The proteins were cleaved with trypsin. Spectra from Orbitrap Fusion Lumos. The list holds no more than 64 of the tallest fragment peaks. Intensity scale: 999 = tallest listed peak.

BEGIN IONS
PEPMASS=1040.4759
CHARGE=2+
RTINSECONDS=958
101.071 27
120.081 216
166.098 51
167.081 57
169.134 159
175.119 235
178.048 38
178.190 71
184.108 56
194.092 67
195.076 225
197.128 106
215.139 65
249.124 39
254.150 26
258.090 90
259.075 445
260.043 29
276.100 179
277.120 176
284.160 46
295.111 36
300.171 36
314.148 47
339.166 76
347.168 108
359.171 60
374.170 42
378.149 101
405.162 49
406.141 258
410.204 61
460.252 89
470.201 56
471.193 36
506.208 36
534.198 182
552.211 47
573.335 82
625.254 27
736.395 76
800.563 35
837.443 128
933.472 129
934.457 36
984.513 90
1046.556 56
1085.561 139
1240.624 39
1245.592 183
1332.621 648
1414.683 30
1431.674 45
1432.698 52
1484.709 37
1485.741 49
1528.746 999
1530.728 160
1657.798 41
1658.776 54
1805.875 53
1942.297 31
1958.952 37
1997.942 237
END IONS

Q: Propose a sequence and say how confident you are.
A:
- QM[Oxidation]FEPVSC[Carbamidomethyl]TFTYLLGDR | very strong

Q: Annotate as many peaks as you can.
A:
ion	m/z
y13	1528.746
y11	1332.621
b2-NH3	259.075
b3-NH3	406.141
y1	175.119
F immonium	120.081
y10	1245.592
b4-H2O	534.198
b2	276.100
int. FE	277.120
int. PV-CO	169.134
y9	1085.561
y7	837.443
y3	347.168
int. PV	197.128
b2-H2O	258.090
y8	984.513
y4	460.252
y5	573.335
y6	736.395
b3-CH4SO	359.171
b3-H2O	405.162
b4	552.211
int. PVS	284.160
y12	1431.674
int. FEP	374.170
y14	1657.798
int. TF	249.124
int. M[Oxidation]F	295.111
a1	101.071